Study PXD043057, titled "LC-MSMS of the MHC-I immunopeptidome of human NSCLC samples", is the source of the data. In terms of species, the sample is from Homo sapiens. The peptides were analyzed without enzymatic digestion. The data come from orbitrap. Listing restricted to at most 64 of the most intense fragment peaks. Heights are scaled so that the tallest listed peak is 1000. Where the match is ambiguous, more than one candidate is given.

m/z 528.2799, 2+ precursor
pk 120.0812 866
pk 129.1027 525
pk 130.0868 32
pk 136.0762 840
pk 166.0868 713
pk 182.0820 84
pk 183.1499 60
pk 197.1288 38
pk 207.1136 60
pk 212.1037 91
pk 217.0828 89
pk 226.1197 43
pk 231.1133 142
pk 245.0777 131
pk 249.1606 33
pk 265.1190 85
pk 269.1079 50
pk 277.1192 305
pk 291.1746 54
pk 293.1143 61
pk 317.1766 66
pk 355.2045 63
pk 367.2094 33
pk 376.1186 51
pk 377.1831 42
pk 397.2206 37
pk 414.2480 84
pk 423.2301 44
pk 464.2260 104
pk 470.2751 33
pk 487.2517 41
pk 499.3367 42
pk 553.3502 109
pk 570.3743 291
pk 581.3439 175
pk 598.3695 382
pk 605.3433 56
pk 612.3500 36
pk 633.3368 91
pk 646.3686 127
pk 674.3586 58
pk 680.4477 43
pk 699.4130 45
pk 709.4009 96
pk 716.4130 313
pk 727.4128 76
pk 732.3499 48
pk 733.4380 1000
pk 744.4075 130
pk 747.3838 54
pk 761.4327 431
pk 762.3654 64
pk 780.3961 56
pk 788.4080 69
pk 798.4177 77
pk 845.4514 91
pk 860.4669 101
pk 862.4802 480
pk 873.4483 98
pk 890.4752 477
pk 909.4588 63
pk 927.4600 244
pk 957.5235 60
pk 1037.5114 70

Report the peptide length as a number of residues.
It contains 8 residues.

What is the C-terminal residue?
F, that is, phenylalanine.

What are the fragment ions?
166.0868  y1
798.4177  y6
927.4600  y7
414.2480  b3
598.3695  b5
761.4327  b6
890.4752  b7
277.1192  y2-H2O
397.2206  b3-NH3
581.3439  b5-NH3
291.1746  b5-NH3++
744.4075  b6-NH3
873.4483  b7-NH3
570.3743  a5
733.4380  a6
862.4802  a7
265.1190  YE-CO internal
293.1143  YE internal
470.2751  ERLA internal
120.0812  Imm-F
136.0762  Imm-Y

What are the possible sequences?
KERLAYEF (near certain)